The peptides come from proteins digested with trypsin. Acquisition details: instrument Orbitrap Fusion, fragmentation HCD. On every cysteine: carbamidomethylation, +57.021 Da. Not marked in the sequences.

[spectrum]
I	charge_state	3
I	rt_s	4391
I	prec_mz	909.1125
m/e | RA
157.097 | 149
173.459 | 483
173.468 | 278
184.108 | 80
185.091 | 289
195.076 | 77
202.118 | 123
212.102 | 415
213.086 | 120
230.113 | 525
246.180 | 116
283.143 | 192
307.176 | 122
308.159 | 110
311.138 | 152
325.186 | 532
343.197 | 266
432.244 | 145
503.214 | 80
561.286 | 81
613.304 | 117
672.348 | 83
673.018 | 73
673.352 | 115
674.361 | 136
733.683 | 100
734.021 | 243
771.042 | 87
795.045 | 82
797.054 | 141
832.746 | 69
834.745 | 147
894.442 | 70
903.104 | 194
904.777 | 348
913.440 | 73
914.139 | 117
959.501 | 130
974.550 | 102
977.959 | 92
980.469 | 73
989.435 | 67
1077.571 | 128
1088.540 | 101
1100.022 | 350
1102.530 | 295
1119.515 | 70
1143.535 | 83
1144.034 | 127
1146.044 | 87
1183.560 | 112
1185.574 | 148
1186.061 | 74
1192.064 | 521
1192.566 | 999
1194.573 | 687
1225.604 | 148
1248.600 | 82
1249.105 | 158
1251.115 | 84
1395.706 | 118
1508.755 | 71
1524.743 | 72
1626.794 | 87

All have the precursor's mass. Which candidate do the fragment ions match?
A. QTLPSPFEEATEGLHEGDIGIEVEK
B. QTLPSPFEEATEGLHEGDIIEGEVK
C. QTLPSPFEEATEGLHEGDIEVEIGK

Candidate B, QTLPSPFEEATEGLHEGDIIEGEVK. Matched b and y ions stand at 15 for A, 17 for B and 15 for C.

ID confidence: very high, 99%
Fragment annotation: 1192.566 = y22(2+)+i; 325.186 = b3-H2O; 230.113 = b2; 1192.064 = y22(2+); 212.102 = b2-H2O; 1100.022 = y20(2+); 185.091 = int. PS; 343.197 = b3; 903.104 = parent-H2O(3+); 1249.105 = y23(2+)+i; 157.097 = int. PS-CO; 1225.604 = y11; 432.244 = y4; 959.501 = y9; 1144.034 = y21(2+)+i; 202.118 = a2; 213.086 = b2-NH3; 1395.706 = y13; 613.304 = y11(2+); 246.180 = y2; 1183.560 = b11-H2O; 1088.540 = y10; 977.959 = y18(2+); 1143.535 = y21(2+); 1248.600 = y23(2+); 795.045 = y22(3+); 561.286 = y5; 503.214 = int. PFEE; 913.440 = y17(2+); 1524.743 = y14